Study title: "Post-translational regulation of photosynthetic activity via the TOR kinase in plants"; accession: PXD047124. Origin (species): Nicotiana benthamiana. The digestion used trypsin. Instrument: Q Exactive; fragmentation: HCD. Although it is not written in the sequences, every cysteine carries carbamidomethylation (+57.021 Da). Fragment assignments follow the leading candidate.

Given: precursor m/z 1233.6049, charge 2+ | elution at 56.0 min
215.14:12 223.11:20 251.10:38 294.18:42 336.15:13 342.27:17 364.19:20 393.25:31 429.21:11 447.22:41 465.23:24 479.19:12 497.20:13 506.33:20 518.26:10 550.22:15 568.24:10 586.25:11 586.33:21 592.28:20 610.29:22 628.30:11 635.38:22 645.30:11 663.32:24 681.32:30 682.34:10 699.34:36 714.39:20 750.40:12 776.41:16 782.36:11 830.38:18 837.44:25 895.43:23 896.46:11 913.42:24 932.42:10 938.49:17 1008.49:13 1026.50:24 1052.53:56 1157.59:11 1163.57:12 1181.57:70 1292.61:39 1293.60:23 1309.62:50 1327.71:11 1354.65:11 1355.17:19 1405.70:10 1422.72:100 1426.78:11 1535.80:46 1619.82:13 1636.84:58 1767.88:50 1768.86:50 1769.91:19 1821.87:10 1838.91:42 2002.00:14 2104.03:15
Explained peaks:
ion	m/z
y2	294.18
y3	393.25
y4	506.33
y5	635.38
y6	750.40
y7	837.44
y8	938.49
y9	1052.53
y10	1181.57
y11	1309.62
y12	1422.72
y13	1535.80
y14	1636.84
y15	1767.88
y16	1838.91
y17	2002.00
b2	251.10
b3	364.19
b4	465.23
b5	628.30
b6	699.34
b7	830.38
b10	1157.59
y10-H2O	1163.57
y11-NH3	1292.61
y12-NH3	1405.70
y14-NH3	1619.82
y16-NH3	1821.87
b4-H2O	447.22
b5-H2O	610.29
b6-H2O	681.32
b8-H2O	913.42
b9-H2O	1026.50
a2	223.11
int IT	215.14
int TYA	336.15
Top hit: SYITYAMTLLQENTSDEIVFK [99%]
Mods: none | Calculated monoisotopic mass: 2465.2036 Da | Explained intensity: 71% | Measured neutral mass: 2465.195 Da